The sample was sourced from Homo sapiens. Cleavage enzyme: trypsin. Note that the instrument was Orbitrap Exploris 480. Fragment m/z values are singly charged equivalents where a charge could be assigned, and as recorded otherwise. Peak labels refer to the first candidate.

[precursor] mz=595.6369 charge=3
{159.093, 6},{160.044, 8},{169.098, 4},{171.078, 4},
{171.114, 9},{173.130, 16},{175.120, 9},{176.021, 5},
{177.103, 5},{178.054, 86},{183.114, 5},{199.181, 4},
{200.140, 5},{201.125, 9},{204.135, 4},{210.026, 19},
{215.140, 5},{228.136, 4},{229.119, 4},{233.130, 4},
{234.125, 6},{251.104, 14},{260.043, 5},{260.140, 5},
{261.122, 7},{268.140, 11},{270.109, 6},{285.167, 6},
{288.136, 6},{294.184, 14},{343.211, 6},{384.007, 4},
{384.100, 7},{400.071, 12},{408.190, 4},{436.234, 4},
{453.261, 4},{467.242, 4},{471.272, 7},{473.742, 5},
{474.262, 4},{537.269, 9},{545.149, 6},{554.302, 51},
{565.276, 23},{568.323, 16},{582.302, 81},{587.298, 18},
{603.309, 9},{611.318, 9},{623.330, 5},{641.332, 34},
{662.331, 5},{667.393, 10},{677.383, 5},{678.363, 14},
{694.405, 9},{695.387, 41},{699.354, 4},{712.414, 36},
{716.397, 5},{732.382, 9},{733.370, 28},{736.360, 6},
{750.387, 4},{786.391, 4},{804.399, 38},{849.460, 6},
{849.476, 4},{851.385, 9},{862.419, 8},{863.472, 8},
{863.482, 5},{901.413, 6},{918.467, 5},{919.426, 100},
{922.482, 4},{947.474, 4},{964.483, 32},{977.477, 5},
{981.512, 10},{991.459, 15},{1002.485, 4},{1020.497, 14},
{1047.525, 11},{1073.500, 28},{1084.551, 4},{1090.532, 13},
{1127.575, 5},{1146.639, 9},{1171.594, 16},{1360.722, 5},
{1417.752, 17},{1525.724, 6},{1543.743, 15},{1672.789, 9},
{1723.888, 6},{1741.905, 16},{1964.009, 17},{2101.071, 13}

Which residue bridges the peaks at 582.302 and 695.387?
Delta = 113.085; match: leucine or isoleucine (L/I) (residue mass 113.084).

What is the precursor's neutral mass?
With 1.00728 as the proton mass, (m/z − 1.00728) × 3 = 1783.889 Da.

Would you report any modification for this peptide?
Yes; carbamylation on K7.

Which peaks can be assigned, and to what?
294.184 [y2], 554.302 [y4], 641.332 [y5], 804.399 [y6], 919.426 [y7], 1090.532 [y8], 285.167 [b2], 453.261 [b4], 582.302 [b5], 695.387 [b6], 981.512 [b8], 537.269 [y4-NH3], 623.330 [y5-H2O], 786.391 [y6-H2O], 901.413 [y7-H2O], 1073.500 [y8-NH3], 268.140 [b2-NH3], 436.234 [b4-NH3], 565.276 [b5-NH3], 677.383 [b6-H2O], 678.363 [b6-NH3], 849.460 [b7-NH3], 964.483 [b8-NH3], 667.393 [a6], 169.098 [internal PA], 251.104 [internal YS]

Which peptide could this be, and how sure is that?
{"QRPAEIK[Carbamyl]DYSPYFK": "fairly confident"}

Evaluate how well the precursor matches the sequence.
With a calculated m/z of 595.6371, the error comes to -0.3 ppm.

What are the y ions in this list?
y2, y4, y5, y6, y7 and y8.

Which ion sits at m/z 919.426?
m/z 919.426 corresponds to y7, i.e. the last 7 residues (DYSPYFK), charge 1+.

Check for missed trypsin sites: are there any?
The peptide contains none.